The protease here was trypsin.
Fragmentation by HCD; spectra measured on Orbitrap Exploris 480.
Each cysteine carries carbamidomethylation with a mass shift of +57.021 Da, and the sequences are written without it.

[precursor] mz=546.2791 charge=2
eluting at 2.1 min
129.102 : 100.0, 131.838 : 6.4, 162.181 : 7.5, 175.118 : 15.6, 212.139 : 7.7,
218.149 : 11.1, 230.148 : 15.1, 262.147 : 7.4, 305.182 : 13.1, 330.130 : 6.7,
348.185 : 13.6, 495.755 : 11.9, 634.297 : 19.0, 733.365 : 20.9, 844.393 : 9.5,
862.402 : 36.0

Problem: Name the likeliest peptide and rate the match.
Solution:
  TKEVEAESAK, secure, 99%

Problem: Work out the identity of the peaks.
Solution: 218.15 y2; 305.18 y3; 634.30 y6; 733.37 y7; 862.40 y8; 495.76 y9++; 230.15 b2; 129.10 y1-H2O; 844.39 y8-H2O; 212.14 b2-H2O